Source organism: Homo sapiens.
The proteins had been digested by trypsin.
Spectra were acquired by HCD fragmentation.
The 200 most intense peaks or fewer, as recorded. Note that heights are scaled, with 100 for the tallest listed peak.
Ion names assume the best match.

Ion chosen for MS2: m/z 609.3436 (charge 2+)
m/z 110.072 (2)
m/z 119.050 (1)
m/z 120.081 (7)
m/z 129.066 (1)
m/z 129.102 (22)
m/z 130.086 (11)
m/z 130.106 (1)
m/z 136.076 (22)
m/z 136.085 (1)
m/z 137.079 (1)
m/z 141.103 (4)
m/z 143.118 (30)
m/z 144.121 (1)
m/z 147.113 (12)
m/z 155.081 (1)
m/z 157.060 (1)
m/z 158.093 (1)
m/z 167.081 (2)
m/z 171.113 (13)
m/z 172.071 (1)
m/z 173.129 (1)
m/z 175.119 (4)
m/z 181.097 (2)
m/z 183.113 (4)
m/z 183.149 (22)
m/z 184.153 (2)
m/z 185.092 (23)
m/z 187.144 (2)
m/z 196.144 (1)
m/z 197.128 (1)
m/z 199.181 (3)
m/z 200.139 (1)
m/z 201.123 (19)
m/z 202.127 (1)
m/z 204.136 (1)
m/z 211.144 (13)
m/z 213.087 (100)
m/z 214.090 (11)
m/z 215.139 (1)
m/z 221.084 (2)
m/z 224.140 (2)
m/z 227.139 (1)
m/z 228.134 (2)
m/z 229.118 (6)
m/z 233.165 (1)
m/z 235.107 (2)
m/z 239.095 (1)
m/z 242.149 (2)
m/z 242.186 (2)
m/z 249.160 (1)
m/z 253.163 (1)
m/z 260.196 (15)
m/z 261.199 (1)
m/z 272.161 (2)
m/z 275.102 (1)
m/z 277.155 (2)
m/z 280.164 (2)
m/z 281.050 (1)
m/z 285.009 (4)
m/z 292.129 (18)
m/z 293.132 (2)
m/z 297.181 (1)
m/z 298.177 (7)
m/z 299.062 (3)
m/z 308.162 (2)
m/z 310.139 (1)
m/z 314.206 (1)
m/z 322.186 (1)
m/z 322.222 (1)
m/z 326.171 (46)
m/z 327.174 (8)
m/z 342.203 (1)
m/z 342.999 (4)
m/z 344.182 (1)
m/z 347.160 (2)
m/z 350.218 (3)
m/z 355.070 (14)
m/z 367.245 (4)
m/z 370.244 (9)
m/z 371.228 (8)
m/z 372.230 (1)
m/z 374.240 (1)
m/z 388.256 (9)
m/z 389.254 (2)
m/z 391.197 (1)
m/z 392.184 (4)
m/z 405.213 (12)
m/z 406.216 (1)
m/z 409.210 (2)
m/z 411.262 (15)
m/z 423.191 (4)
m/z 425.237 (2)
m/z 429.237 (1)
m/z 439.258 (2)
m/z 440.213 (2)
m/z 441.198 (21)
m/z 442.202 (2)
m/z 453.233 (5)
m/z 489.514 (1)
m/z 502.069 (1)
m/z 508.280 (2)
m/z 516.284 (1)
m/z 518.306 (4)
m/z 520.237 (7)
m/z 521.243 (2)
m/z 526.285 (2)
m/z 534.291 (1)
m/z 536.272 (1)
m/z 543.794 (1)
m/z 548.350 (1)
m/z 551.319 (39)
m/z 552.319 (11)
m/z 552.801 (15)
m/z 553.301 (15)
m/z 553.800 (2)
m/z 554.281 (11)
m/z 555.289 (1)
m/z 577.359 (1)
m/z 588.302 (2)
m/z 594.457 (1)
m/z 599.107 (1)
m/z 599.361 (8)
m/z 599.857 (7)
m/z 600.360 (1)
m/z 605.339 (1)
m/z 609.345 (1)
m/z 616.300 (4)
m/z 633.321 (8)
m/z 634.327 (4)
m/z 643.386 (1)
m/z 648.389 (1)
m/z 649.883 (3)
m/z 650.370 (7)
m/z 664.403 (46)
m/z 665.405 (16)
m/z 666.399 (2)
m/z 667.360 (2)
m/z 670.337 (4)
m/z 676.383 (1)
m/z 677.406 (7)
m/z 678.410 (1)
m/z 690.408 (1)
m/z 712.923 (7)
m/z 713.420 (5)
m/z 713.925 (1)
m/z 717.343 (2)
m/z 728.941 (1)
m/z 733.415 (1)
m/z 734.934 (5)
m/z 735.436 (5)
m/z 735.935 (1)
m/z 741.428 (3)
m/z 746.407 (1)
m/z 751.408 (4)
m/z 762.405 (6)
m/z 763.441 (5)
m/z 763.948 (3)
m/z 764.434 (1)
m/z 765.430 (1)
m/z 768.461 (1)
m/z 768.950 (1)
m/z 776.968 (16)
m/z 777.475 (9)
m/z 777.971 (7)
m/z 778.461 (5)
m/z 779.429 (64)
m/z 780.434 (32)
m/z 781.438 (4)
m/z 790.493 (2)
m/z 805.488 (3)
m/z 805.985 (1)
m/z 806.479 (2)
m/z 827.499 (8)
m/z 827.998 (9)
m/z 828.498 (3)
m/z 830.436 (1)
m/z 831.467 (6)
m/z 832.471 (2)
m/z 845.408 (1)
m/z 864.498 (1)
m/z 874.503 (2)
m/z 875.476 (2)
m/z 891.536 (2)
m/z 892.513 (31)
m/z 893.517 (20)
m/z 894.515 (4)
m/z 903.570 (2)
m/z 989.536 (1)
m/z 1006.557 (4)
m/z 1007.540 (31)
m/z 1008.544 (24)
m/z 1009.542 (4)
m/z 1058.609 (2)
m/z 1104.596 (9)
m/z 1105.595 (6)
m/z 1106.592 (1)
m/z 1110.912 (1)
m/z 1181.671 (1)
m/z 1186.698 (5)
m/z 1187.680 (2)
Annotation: y1-H2O+ (129.102); y1-NH3+ (130.086); y1-H2O+ M+1 (130.106); imm. Y (136.076); imm. Y M+1 (137.079); y1+ (147.113); a2+ (183.149); a2+ M+1 (184.153); internal PD-CO (185.092); internal DI-CO (201.123); internal DI-CO M+1 (202.127); b2+ (211.144); internal PD (213.087); internal PD M+1 (214.090); internal DI (229.118); internal QL (242.149); y2-H2O+ (242.186); internal IY-CO (249.160); y2+ (260.196); y2+ M+1 (261.199); internal IY (277.155); internal YQ (292.129); internal YQ M+1 (293.132); a3+ (298.177); b3-H2O+ (308.162); b3+ (326.171); b3+ M+1 (327.174); internal IN[+0.9840]I (342.203); y3-H2O+ (370.244); y3-NH3+ (371.228); y3-NH3+ M+1 (372.230); y3+ (388.256); internal N[+0.9840]IY (392.184); internal IYQ (405.213); internal IYQ M+1 (406.216); a4+ (411.262); b4+ (439.258); internal PDIN[+0.9840] (441.198); internal PDIN[+0.9840] M+1 (442.202); internal N[+0.9840]IYQ (520.237); internal N[+0.9840]IYQ M+1 (521.243); a5+ (526.285); y4-NH3+ (534.291); b5-H2O+ (536.272); y9-H2O++ (543.794); y4+ (551.319); y4+ M+1 (552.319); y9++ (552.801); y9++ M+1 (553.301); y9++ M+2 (553.800); b5+ (554.281); b5+ M+1 (555.289); precursor++ (609.345); y5+ (664.403); y5+ M+1 (665.405); b6+ (667.360); internal PDIN[+0.9840]IY (717.343); y6-NH3+ (762.405); y6+ (779.429); y6+ M+1 (780.434); y6+ M+2 (781.438); b7+ (830.436); y7+ (892.513); y7+ M+1 (893.517); y7+ M+2 (894.515); y8-H2O+ (989.536); y8+ (1007.540); y8+ M+1 (1008.544); y8+ M+2 (1009.542); y9+ (1104.596); y9+ M+1 (1105.595); y9+ M+2 (1106.592)
Match: LPDIN[+0.9840]IYQLK
P(correct): 99%
Modified residues: deamidation on N5
Formula: C57H92N12O17
From protein: Histone-lysine N-methyltransferase SMYD3 (SMYD3, Q9H7B4)
Species: Homo sapiens
Observed mass: 1216.673 Da